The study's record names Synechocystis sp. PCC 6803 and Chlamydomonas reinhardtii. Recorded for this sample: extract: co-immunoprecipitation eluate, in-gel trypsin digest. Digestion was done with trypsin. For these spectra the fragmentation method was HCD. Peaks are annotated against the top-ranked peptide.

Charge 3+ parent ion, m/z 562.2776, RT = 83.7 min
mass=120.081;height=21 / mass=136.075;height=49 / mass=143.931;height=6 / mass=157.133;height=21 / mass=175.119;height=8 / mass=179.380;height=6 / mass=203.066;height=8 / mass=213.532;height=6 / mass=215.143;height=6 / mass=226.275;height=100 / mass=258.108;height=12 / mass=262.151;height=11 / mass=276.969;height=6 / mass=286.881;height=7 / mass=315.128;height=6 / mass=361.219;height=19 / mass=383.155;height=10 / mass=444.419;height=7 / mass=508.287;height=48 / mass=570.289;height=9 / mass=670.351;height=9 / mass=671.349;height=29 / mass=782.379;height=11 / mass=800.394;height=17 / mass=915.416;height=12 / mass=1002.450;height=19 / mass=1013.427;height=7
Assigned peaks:
120.08  immonium F
136.08  immonium Y
157.13  a_2
175.12  y_1
203.07  int(SD)
258.11  int(DAA)
262.15  y_2
315.13  int(QDA)
361.22  y_3
508.29  y_4
570.29  b_6
671.35  y_5
782.38  y_6-H2O
800.39  y_6
915.42  y_7
1002.45  y_8
Proposed peptide: ALQDAALSDEYFVSR
Estimated confidence: near certain
Modifications: none
Elemental formula: C74H113N19O26
Intensity explained: 64%
Protein match: Citrate synthase (CHLRE_03g149100v5, A0A2K3DVJ7)
Residues: 382-396